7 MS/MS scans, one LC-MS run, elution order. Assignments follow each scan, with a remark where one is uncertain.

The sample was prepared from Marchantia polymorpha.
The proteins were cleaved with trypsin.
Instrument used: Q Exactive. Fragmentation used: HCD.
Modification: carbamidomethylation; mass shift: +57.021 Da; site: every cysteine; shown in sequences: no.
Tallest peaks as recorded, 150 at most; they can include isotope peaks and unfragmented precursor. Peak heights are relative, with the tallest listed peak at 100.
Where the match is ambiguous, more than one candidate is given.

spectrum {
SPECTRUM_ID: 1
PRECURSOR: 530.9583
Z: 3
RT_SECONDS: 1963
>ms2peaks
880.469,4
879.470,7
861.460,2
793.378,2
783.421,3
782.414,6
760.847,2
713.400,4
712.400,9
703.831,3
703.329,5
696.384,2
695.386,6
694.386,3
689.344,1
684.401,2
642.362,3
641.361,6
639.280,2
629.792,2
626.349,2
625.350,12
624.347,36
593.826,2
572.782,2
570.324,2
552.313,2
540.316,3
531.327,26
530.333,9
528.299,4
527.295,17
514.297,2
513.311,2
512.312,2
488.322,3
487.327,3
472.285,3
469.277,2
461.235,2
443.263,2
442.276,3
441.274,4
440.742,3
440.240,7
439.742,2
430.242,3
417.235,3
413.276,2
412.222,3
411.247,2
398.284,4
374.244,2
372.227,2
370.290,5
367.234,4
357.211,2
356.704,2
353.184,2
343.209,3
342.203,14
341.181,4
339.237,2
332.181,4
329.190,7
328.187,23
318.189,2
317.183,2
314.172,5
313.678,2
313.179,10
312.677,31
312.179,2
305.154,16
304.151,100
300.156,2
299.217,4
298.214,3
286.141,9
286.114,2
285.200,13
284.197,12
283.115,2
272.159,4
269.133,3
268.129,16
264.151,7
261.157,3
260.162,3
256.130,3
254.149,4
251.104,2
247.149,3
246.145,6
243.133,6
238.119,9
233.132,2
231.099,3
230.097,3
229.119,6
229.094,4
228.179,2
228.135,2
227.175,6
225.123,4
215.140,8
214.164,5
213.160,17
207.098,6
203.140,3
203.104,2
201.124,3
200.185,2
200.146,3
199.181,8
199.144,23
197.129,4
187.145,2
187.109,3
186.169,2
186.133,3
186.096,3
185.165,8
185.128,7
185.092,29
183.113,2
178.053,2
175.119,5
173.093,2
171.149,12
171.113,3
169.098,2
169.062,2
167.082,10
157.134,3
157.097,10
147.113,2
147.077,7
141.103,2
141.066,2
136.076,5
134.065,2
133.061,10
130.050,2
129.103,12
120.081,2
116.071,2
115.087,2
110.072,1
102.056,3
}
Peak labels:
ion	m/z
y1 +R	175.119
y4 +SAP	430.242
y5 +P	527.295
y5²⁺	264.151
y6 +P	624.347
y6²⁺	312.677
y7 +A	695.386
y8 +S	782.414
y9 +P	879.470
y9²⁺	440.240
b2 +AT	173.093
b4 +KA	372.227
b5 +P	469.277
b6 +T	570.324
b7 +A	641.361
b8 +A	712.400
b8²⁺	356.704
y9-H2O	861.460
b6-H2O	552.313
b7-H2O²⁺	312.179
b8-H2O	694.386
b10-H2O²⁺	439.742
a8	684.401
internal APS-H2O	238.119
internal APS	256.130
internal APTA	341.181
internal PSAP	353.184
y6²⁺ iso1	313.179
y6²⁺ iso2	313.678
y9²⁺ iso1	440.742
y5 iso1	528.299
y6 iso1	625.350
y6 iso2	626.349
b7 iso1	642.362
y7 iso1	696.384
b8 iso1	713.400
y8 iso1	783.421
y9 iso1	880.469
Candidate: ATKAPTAAPSAPPSAPR
Probability correct: 0.99
Backbone bonds with an ion: 12 of 16
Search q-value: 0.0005

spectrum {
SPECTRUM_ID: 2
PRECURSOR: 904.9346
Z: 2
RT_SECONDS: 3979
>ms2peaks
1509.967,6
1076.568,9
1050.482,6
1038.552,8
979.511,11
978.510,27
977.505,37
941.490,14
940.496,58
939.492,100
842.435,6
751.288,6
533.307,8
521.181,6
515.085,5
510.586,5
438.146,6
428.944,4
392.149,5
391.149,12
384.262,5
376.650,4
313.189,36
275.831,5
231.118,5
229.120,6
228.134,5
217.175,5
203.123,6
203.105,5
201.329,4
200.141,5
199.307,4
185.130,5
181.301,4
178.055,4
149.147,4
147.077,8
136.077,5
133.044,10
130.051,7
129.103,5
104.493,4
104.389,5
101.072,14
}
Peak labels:
ion	m/z
y5	533.307
y8 +PPD	842.435
y9 +P	939.492
y10 +V	1038.552
b2 +MV	231.118
b3 +C	391.149
b6-H2O	751.288
a2	203.123
internal CYN	438.146
immonium C(cam)	133.044
immonium Y	136.077
b3 iso1	392.149
y9 iso1	940.496
Candidate: MVCYNTVPPPDALSSR picked at isotope +2
Probability correct: 0.90
Backbone bonds with an ion: 6 of 15
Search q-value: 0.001

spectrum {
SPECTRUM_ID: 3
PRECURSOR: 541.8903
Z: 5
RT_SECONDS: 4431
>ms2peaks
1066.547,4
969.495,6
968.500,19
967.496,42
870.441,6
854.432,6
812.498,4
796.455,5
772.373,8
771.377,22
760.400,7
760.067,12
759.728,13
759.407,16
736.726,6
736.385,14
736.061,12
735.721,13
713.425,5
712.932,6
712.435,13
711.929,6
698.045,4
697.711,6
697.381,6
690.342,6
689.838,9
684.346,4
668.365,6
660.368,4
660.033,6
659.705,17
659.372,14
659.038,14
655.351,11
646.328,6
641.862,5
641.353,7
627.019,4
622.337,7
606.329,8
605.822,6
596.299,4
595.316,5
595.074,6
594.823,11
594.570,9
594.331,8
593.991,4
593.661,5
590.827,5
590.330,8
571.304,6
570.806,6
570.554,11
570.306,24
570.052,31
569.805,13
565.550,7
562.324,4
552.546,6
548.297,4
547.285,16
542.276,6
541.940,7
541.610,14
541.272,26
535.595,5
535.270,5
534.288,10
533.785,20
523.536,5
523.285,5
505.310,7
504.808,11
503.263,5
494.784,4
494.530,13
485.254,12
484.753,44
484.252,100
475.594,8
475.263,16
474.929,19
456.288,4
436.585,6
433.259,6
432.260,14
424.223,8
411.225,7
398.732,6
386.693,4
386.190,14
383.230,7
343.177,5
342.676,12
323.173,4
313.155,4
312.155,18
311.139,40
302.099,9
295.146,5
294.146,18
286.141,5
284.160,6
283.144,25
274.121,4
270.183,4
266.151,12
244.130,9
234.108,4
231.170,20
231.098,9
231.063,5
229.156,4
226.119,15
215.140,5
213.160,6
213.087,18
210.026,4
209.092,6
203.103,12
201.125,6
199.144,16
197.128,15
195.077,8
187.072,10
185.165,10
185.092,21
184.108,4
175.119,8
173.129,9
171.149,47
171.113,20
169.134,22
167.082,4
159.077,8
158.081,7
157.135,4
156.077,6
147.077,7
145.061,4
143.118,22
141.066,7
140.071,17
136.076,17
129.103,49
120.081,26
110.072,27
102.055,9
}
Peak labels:
ion	m/z
y1 +R	175.119
y4 +SLG	432.260
y5 +D	547.285
y6 +H	684.346
y6²⁺	342.676
y7 +S	771.377
y7²⁺	386.190
y8 +V	870.441
y9 +P	967.496
y9²⁺	484.252
y9³⁺	323.173
y10²⁺ +V	533.785
y11²⁺ +L	590.330
y12³⁺ +K	436.585
y13³⁺ +D	474.929
y16³⁺ +KLD	593.661
y18³⁺ +PV	659.038
y19³⁺ +D	697.381
y20³⁺ +D	735.721
y21³⁺ +A	759.407
b2 +ET	231.098
b2-H2O	213.087
b3-H2O	312.155
b4-H2O	411.225
a1	102.055
a2	203.103
internal PVS-H2O	266.151
internal VVA	270.183
internal PVS	284.160
internal VAD	286.141
internal ADD	302.099
internal VPVS	383.230
internal PVKLDD	668.365
immonium H	110.072
b3-H2O iso1	313.155
y6²⁺ iso1	343.177
y7²⁺ iso1	386.693
y4 iso1	433.259
y13³⁺ iso1	475.263
y13³⁺ iso2	475.594
y9²⁺ iso1	484.753
y9²⁺ iso2	485.254
y10²⁺ iso1	534.288
y11²⁺ iso1	590.827
y16³⁺ iso1	593.991
y18³⁺ iso1	659.372
y18³⁺ iso2	659.705
y19³⁺ iso1	697.711
y19³⁺ iso2	698.045
y20³⁺ iso1	736.061
y9 iso1	968.500
y9 iso2	969.495
Candidate: ETVVADDPVKLDDKLVPVSHDSLGR picked at isotope +1
Probability correct: 0.99
Backbone bonds with an ion: 17 of 24
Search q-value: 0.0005

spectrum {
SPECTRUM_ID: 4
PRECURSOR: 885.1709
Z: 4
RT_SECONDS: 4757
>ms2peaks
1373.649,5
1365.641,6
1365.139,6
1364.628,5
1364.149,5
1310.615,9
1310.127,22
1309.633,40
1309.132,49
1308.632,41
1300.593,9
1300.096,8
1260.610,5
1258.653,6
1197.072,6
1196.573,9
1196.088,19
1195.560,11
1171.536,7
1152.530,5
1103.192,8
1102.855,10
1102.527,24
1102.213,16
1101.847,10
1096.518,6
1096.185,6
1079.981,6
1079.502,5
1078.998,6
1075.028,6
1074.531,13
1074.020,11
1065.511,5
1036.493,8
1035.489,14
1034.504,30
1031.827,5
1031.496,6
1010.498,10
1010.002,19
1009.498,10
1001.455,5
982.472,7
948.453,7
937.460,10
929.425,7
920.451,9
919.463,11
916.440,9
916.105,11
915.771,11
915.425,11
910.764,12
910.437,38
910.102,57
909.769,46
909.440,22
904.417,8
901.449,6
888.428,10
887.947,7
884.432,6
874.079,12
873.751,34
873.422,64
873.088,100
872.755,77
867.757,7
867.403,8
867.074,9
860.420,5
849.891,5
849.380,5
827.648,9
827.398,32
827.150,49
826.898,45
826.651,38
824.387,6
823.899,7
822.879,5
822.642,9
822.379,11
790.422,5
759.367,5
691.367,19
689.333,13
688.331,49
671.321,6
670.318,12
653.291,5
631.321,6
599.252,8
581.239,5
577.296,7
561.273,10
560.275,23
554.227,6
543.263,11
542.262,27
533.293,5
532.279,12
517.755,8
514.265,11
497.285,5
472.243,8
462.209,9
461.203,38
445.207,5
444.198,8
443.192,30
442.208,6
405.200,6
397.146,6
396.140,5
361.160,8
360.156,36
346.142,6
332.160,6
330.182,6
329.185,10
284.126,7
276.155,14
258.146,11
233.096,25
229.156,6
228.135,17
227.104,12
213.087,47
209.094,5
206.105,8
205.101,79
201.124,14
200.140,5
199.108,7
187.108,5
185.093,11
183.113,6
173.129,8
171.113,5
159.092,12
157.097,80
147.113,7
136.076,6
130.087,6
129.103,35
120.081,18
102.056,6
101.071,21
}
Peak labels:
ion	m/z
y1 +K	147.113
y2 +E	276.155
y3 +E	405.200
y4 +K	533.293
y6 +SA	691.367
y7 +V	790.422
y8 +E	919.463
y9 +D	1034.504
y9²⁺	517.755
y11²⁺ +NI	631.321
y15²⁺	823.899
y16²⁺ +K	887.947
y17²⁺ +V	937.460
y19²⁺ +GS	1009.498
y20²⁺ +E	1074.020
y22²⁺ +GW	1195.560
y24²⁺ +PE	1308.632
y24³⁺	872.755
y25³⁺ +Q	915.425
y26³⁺ +V	948.453
y30³⁺	1101.847
y30⁴⁺	826.651
b2 +TM	233.096
b25²⁺	1373.649
y1-H2O	129.103
y1-NH3	130.087
y2-H2O	258.146
y8-H2O	901.449
y20-NH3²⁺	1065.511
y25-NH3²⁺	1364.149
b24-H2O²⁺	1300.096
b25-H2O²⁺	1364.628
a2	205.101
internal PEG	284.126
internal TVQ	329.185
internal PDF	360.156
internal PDFT	461.203
internal PDFTV	560.275
internal PEGWE	599.252
internal PDFTVQ	688.331
immonium Q	101.071
immonium E	102.056
immonium F	120.081
immonium W	159.092
a2 iso1	206.105
internal PDF iso1	361.160
internal PDFT iso1	462.209
internal PDFTV iso1	561.273
internal PDFTVQ iso1	689.333
y30⁴⁺ iso1	826.898
y30⁴⁺ iso2	827.150
y30⁴⁺ iso3	827.398
y24³⁺ iso1	873.088
y24³⁺ iso2	873.422
y24³⁺ iso3	873.751
y19²⁺ iso1	1010.002
y19²⁺ iso2	1010.498
b24-H2O²⁺ iso1	1300.593
y24²⁺ iso1	1309.132
y24²⁺ iso2	1309.633
y24²⁺ iso3	1310.127
b25-H2O²⁺ iso1	1365.139
b25-H2O²⁺ iso2	1365.641
Candidate: TMPDFTVQPEGWEGSVKAEGQNIDEVSAKEEK picked at isotope +2
Probability correct: 0.98
Backbone bonds with an ion: 19 of 31
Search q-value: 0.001

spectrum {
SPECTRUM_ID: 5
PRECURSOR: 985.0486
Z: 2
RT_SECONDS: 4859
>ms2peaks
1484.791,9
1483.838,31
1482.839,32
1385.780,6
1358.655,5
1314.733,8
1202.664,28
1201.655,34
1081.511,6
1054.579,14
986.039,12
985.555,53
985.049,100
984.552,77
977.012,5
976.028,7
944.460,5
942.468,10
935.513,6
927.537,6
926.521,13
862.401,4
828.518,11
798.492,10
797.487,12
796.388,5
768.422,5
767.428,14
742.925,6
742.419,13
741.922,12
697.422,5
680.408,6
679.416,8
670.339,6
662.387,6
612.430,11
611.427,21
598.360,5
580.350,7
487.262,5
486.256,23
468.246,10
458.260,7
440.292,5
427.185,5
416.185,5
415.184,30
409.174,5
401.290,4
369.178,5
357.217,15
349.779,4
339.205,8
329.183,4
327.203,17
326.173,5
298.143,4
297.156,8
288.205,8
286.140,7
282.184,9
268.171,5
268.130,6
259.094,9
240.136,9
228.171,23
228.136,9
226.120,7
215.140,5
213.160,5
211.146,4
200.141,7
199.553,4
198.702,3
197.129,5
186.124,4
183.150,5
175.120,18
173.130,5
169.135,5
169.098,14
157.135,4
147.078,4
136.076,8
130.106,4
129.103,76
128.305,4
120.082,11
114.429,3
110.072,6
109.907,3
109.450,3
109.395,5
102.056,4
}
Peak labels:
ion	m/z
y1 +R	175.120
y2 +L	288.205
y3 +I	401.290
y5 +PL	611.427
y7 +GE	797.487
y8 +E	926.521
y9 +Q	1054.579
y10 +F	1201.655
y11 +I	1314.733
y12 +A	1385.780
y13 +P	1482.839
y13²⁺	741.922
b2 +VK	228.171
b3 +E	357.217
b4 +E	486.256
b7 +PAI	767.428
b2-NH3	211.146
b3-H2O	339.205
b4-H2O	468.246
b12-H2O²⁺	670.339
a4	458.260
precursor-NH3²⁺	976.028
internal EEPA	427.185
immonium E	102.056
immonium F	120.082
b4 iso1	487.262
y5 iso1	612.430
y13²⁺ iso1	742.419
y13²⁺ iso2	742.925
y7 iso1	798.492
y10 iso1	1202.664
y13 iso1	1483.838
Candidate: VKEEPAIFQEGEPLILR picked at isotope +1
Probability correct: 0.99
Backbone bonds with an ion: 13 of 16
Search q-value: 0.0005

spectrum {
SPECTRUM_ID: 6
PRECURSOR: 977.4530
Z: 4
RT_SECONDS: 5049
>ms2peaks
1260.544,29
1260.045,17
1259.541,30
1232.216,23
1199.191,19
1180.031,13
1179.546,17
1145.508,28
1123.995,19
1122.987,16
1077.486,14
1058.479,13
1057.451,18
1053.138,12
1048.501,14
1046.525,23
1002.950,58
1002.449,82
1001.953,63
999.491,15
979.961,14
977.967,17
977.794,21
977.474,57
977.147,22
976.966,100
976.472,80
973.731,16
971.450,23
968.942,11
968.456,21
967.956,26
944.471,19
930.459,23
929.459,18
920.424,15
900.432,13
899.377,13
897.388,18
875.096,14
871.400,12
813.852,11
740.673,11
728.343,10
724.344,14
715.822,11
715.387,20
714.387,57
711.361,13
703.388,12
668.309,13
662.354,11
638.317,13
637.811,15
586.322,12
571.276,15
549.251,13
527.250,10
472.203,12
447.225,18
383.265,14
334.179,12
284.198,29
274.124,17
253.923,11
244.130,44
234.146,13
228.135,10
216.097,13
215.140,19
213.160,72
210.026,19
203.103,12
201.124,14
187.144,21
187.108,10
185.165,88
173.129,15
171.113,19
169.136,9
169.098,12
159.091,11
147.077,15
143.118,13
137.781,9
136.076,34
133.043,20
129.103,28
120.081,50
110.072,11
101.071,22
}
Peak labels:
ion	m/z
y2 +SK	234.146
y5 +EGE	549.251
y18²⁺	1001.953
y18³⁺	668.309
y21²⁺ +LN[+0.9840]Q	1180.031
y30³⁺	1145.508
b2 +LV	213.160
b11²⁺	637.811
y1-H2O	129.103
y19-NH3²⁺	1057.451
b18-H2O²⁺	1048.501
a2	185.165
immonium Q	101.071
immonium H	110.072
immonium F	120.081
immonium C(cam)	133.043
immonium W	159.091
b11²⁺ iso1	638.317
y18²⁺ iso1	1002.449
y18²⁺ iso2	1002.950
Candidate: LVVCWTGKDSQICLN[+0.9840]QPISFEHDAVDVEDEGESK picked at isotope +1
Probability correct: 0.30
Other contenders: LVVCWTGKDSQICLNQPISFEHDAVDVEDEGESK picked at isotope +2 (0.15); LVVCWTGKDSQ[+0.9840]ICLNQPISFEHDAVDVEDEGESK picked at isotope +1 (0.05); LVVCWTGKDSQICLNQ[+0.9840]PISFEHDAVDVEDEGESK picked at isotope +1 (0.05)
The extra dalton could be deamidation or an isotope peak.

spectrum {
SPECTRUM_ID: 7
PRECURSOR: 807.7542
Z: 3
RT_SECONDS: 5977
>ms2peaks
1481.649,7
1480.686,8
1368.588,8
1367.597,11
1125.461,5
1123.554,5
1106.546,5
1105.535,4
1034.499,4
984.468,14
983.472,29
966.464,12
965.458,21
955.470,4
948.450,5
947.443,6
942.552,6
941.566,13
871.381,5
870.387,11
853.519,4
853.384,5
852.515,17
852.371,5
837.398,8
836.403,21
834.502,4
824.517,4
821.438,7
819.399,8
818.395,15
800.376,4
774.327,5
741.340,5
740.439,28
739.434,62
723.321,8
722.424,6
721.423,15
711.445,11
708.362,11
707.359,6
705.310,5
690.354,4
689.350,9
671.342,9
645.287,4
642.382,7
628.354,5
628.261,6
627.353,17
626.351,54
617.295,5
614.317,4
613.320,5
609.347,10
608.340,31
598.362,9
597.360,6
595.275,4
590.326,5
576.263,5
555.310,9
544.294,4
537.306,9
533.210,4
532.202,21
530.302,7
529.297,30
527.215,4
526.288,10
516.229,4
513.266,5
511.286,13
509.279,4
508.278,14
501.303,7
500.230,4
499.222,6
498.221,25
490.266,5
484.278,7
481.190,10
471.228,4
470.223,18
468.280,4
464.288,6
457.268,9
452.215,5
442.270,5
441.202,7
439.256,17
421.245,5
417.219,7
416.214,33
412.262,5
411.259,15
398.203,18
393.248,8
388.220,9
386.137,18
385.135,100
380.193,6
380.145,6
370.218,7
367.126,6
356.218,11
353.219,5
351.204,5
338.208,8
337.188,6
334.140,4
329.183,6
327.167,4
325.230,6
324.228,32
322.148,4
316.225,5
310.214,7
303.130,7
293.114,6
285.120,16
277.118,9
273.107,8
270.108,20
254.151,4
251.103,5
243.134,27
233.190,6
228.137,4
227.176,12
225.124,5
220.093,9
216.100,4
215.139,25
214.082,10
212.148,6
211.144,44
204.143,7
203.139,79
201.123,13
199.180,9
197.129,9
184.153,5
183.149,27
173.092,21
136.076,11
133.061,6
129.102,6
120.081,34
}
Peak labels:
ion	m/z
y2 +LA	203.139
y3 +L	316.225
y10	941.566
b2 +EL	243.134
b3 +L	356.218
b4 +T	457.268
b5 +S	544.294
b6 +Y	707.359
b7 +E	836.403
b8 +F	983.472
b12	1367.597
b13 +I	1480.686
b2-H2O	225.124
b3-H2O	338.208
b4-H2O	439.256
b5-H2O	526.288
b6-H2O	689.350
b7-H2O	818.395
b8-H2O	965.458
a2	215.139
internal GSA	216.100
internal PGD	270.108
internal SGSA	303.130
internal IPI	324.228
internal GSAL	329.183
internal SYE	380.145
internal PGDD	385.135
internal PIIS	411.259
internal PIISG	468.280
internal TSYE	481.190
internal PGDDI	498.221
internal SYEF	527.215
internal PIISGS	555.310
internal PGDDIP	595.275
immonium F	120.081
immonium Y	136.076
y2 iso1	204.143
internal IPI iso1	325.230
internal PGDD iso1	386.137
internal PIIS iso1	412.262
internal PGDDI iso1	499.222
b6-H2O iso1	690.354
b7-H2O iso1	819.399
b8-H2O iso1	966.464
b8 iso1	984.468
Candidate: ELLTSYEFPGDDIPIISGSALLA
Probability correct: 0.90
Backbone bonds with an ion: 11 of 22
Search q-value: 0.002